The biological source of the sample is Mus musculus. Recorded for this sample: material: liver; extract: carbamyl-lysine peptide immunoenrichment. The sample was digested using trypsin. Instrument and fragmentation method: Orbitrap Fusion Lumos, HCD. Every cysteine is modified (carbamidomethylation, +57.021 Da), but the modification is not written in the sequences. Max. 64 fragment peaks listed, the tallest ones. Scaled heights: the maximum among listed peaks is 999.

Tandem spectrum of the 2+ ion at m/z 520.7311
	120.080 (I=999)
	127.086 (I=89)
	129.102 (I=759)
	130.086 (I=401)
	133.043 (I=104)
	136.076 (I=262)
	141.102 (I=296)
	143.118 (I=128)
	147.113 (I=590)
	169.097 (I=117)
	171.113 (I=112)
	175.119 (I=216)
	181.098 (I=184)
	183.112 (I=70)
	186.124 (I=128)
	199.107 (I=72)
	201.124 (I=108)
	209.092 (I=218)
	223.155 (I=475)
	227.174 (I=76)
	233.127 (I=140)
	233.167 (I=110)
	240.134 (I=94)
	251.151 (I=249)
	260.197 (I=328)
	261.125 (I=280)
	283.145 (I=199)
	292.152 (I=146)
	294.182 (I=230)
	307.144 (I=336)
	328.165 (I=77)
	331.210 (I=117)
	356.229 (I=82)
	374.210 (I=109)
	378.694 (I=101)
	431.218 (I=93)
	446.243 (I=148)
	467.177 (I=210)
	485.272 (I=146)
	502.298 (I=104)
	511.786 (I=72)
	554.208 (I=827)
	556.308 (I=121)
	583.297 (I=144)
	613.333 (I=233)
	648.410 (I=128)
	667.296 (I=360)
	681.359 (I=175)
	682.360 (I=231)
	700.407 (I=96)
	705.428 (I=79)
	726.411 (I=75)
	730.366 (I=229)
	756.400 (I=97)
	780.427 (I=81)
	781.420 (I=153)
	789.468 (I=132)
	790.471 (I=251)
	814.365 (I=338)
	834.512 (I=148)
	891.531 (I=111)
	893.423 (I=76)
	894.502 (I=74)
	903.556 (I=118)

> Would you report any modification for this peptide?
No.

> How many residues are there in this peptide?
Residues: 8.

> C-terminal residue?
K = lysine.

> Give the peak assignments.
120.080 immonium F, 129.102 y1-18, 130.086 y1-17, 133.043 immonium C(cam), 147.113 y1, 199.107 a2, 209.092 b2-18, 307.144 y2, 467.177 y3, 554.208 y4, 667.296 y5, 814.365 y6

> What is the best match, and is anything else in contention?
EPFLSCCK (high)